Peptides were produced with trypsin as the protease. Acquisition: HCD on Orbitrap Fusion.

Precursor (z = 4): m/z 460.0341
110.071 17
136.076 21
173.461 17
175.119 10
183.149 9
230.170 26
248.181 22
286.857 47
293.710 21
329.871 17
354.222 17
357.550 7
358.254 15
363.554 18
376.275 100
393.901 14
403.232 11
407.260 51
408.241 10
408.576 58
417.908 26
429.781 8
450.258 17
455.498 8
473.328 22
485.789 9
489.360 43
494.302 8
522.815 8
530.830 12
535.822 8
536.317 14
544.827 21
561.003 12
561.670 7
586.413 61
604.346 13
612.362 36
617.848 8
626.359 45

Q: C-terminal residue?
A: It is lysine (K).

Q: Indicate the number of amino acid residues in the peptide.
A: 9 residues.

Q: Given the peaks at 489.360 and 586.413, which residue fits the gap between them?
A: The residue matching the gap of 97.053 is proline (P), residue mass 97.053.

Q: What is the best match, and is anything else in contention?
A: (+229.16)-RK(+229.16)DETYPIK(+229.16)
How sure: 99%
Not ruled out: none in contention

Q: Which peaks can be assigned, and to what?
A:
| m/z | ion |
|---|---|
| 136.076 | Y immonium |
| 230.170 | intact tag |
| 286.857 | b(3)(3+) |
| 293.710 | y(3)(2+) |
| 329.871 | b(4)(3+) |
| 363.554 | b(5)(3+) |
| 376.275 | y(1) |
| 417.908 | b(6)(3+) |
| 429.781 | b(3)(2+) |
| 450.258 | b(7)(3+) |
| 485.789 | b(4)-NH3(2+) |
| 489.360 | y(2) |
| 494.302 | b(4)(2+) |
| 535.822 | b(5)-H2O(2+) |
| 536.317 | b(5)-NH3(2+) |
| 544.827 | b(5)(2+) |
| 586.413 | y(3) |
| 617.848 | b(6)-NH3(2+) |
| 626.359 | b(6)(2+) |

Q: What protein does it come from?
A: Polypeptide N-acetylgalactosaminyltransferase 6 (GALNT6, Q8NCL4), residues 342 to 350; number of other genes with the same peptide: 1.

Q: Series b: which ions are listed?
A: b3, b4, b5, b6 and b7.

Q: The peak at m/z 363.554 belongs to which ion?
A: Assignment for m/z 363.554: b(5)(3+), i.e. the first 5 residues (RKDET), charge 3+.

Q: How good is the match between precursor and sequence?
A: Calculation gives m/z 460.0342, hence an error of -0.3 ppm.